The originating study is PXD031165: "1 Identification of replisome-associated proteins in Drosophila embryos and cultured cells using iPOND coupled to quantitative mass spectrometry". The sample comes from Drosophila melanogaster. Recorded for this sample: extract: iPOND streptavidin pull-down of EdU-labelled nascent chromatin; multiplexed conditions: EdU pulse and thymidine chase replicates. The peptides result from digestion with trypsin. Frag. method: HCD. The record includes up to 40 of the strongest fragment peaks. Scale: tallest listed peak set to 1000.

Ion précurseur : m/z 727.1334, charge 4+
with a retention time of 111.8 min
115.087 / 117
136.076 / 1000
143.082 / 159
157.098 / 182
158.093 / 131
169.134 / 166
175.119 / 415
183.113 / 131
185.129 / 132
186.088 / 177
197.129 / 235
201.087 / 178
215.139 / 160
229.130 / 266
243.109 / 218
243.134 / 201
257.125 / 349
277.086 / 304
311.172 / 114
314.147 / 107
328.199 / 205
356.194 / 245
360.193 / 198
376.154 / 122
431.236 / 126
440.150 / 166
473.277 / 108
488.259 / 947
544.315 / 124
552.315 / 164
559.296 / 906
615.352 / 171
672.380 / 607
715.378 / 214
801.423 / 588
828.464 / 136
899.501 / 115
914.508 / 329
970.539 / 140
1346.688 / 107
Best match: VGAGAPVYLAAVM(+15.99)EYLAAEVLELAGNAAR
Probability: 0.99
Explained intensity: 97%
Cleavages seen: 14 of 28
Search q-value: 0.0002
Measured neutral mass: 2904.504 Da
Assignments: 115.087 -> internal-AA-CO | 136.076 -> imm Y | 143.082 -> internal-AA | 157.098 -> b2 | 158.093 -> y1-NH3 | 169.134 -> internal-PV-CO | 175.119 -> y1 | 185.129 -> internal-LA | 186.088 -> internal-NA | 197.129 -> internal-PV | 201.087 -> internal-AE | 215.139 -> internal-LE-CO | 229.130 -> y2-NH3 | 243.109 -> internal-AGN | 243.134 -> internal-LE | 257.125 -> internal-NAA | 277.086 -> internal-M(+15.99)E | 314.147 -> internal-AGNA | 328.199 -> a5 | 356.194 -> b5 | 360.193 -> internal-PVY | 376.154 -> internal-VM(+15.99)E | 431.236 -> y4 | 440.150 -> internal-M(+15.99)EY | 473.277 -> internal-PVYL | 488.259 -> y5 | 544.315 -> internal-PVYLA | 552.315 -> b7 | 559.296 -> y6 | 615.352 -> internal-PVYLAA | 672.380 -> y7 | 715.378 -> b8 | 801.423 -> y8 | 828.464 -> b9 | 899.501 -> b10 | 914.508 -> y9 | 970.539 -> b11